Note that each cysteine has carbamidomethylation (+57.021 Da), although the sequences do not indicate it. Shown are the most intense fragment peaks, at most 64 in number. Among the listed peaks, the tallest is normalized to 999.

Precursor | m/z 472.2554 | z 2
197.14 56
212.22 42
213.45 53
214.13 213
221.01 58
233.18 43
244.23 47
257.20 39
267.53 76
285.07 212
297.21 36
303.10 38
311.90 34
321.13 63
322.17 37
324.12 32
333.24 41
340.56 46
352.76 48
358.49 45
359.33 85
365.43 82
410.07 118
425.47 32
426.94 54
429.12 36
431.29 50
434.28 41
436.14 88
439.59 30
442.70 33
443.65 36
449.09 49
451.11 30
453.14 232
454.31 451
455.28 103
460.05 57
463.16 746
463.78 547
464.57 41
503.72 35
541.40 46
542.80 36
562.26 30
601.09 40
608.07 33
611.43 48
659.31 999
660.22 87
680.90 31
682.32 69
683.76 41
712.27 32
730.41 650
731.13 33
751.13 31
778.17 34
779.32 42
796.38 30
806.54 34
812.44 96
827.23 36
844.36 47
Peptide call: VNAPAGTWK
How sure: almost certain
Next best: none found
Modified residues: none | Molecular formula: C43H66N12O12 | Error: +4.2 ppm | Explained intensity: 53% | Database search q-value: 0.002 | Protein's organism: Lactiplantibacillus plantarum | Precursor neutral mass: 942.496 Da | Stretches of unproven order: W8-K9
Annotation:
659.31 y6
463.16 precursor-H2O++
730.41 y7
453.14 b5
214.13 b2
285.07 b3
436.14 b5-NH3
660.22 y6 isotope
197.14 b2-NH3
611.43 b7
844.36 y8
779.32 b8-H2O
333.24 y2
434.28 y3
257.20 a3
712.27 y7-H2O
562.26 y5

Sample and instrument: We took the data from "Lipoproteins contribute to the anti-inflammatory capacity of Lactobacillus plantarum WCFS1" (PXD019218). The specimen is from Lactiplantibacillus plantarum WCFS1. Sample conditions: strain: WCFS1; material: culture supernatant proteins; medium: chemically defined medium; extract: TCA precipitation, SDS-PAGE gel slices; genotype: lgt deletion mutant; fraction: gel slice 1. Proteins were proteolysed with trypsin. Fragment spectra were generated by CID and measured on LTQ Orbitrap. Low-resolution MS/MS; allow 0.5 m/z on fragment masses.